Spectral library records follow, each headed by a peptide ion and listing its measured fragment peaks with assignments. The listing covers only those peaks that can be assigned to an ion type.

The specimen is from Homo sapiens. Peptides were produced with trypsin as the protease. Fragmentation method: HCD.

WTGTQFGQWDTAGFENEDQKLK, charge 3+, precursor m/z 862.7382
1207.596,1.000 (y10)
1150.032,0.907 (y20²⁺)
1006.969,0.673 (y17²⁺)
933.435,0.612 (y16²⁺)
1003.503,0.547 (y8)
1379.679,0.461 (y12)
288.134,0.452 (b2)
1278.631,0.444 (y11)
874.461,0.435 (y7)
1494.703,0.421 (y13)
841.397,0.383 (y14²⁺ iso1)
1200.557,0.377 (y21²⁺)
840.894,0.338 (y14²⁺)
516.349,0.333 (y4)
260.139,0.332 (a2)
1062.488,0.313 (y18-NH3²⁺)
690.344,0.260 (y12²⁺)
747.857,0.242 (y13²⁺)
604.299,0.241 (y10²⁺)
1680.779,0.241 (y14)
631.375,0.236 (y5)
1141.528,0.225 (y20-NH3²⁺)
639.818,0.215 (y11²⁺)
906.412,0.211 (b8)
557.231,0.210 (b5-NH3)
327.145,0.202 (b3-H2O)
446.202,0.186 (b4)
260.197,0.184 (y2)
575.790,0.173 (y9²⁺)
1071.001,0.173 (y18²⁺)
186.087,0.160 (GQ internal)
721.326,0.157 (b6)
574.260,0.155 (b5)
888.399,0.144 (b8-H2O)
385.150,0.140 (WDT-H2O internal)
388.291,0.140 (y3)
333.155,0.135 (QFG internal)
428.192,0.130 (b4-H2O)
1141.027,0.128 (y20-H2O²⁺)
556.252,0.128 (b5-H2O)
896.415,0.122 (y15-NH3²⁺)
703.318,0.119 (b6-H2O)
760.417,0.118 (y6)
1865.862,0.118 (y16)
889.389,0.113 (b8-NH3)
998.462,0.112 (y17-NH3²⁺)
704.306,0.110 (b6-NH3)
904.924,0.110 (y15²⁺)
1121.514,0.110 (y19²⁺)
832.386,0.109 (y14-NH3²⁺)
403.160,0.097 (WDT internal)
1192.050,0.096 (y21-NH3²⁺)
760.341,0.092 (b7-H2O)
Est. probability: 99%

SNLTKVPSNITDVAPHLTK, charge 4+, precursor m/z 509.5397
202.083,1.000 (b2)
595.358,0.957 (y5)
129.103,0.568 (y1-H2O)
200.140,0.548 (NL-CO internal)
666.396,0.478 (y6)
880.495,0.389 (y8)
981.537,0.389 (y9)
765.466,0.323 (y7)
217.083,0.285 (TD internal)
626.352,0.271 (b6-NH3)
228.135,0.258 (NL internal)
185.057,0.217 (b2-NH3)
298.183,0.211 (y5²⁺)
643.387,0.203 (b6)
491.271,0.203 (y9²⁺)
235.120,0.197 (PH internal)
230.151,0.193 (y2-H2O)
399.189,0.151 (b4-NH3)
110.072,0.137 (Imm-H)
299.137,0.137 (PSN internal)
740.429,0.137 (b7)
316.152,0.128 (TDV internal)
248.161,0.127 (y2)
189.088,0.126 (TD-CO internal)
215.140,0.125 (LT internal)
498.304,0.122 (y4)
315.167,0.121 (b3)
329.220,0.118 (TKV internal)
174.088,0.115 (a2)
187.145,0.107 (LT-CO internal)
696.881,0.107 (y13²⁺)
723.406,0.106 (b7-NH3)
412.221,0.103 (PSNI internal)
924.489,0.100 (b9-NH3)
147.113,0.100 (y1)
449.254,0.065 (PHLT internal)
Est. probability: 99%